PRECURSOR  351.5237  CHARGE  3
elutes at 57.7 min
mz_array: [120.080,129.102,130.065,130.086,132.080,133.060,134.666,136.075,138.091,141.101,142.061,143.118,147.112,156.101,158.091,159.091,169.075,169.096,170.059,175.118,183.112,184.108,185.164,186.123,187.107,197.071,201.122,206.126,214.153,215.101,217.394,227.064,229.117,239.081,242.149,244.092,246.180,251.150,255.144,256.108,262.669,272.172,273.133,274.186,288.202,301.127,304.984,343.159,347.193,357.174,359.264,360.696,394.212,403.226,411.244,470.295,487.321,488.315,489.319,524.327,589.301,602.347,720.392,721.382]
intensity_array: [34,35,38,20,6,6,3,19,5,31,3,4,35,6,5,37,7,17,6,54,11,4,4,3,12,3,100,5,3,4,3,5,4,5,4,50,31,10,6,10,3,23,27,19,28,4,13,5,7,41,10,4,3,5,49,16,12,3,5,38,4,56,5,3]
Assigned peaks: 175.118 is y1, 274.186 is y2, 411.244 is y3, 206.126 is y3++, 524.327 is y4, 262.669 is y4++, 229.117 is b2, 343.159 is b3, 158.091 is y1-NH3, 347.193 is y5-NH3++, 201.122 is a2, 159.091 is immonium W
Sequences that fit: {"DLNWIHVR": "high"}
Mods: none
Elemental formula: C48H73N15O12
Explained intensity: 32%
Protein match: Kinesin-like protein KIF20A (Kif20a, P97329)
Location: 342-349
Order not shown by the fragments: D1-L2

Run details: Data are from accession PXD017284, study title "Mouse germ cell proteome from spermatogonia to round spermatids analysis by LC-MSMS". The sample was taken from Mus musculus. The proteins underwent trypsin digestion. Acquisition: HCD on Q Exactive HF.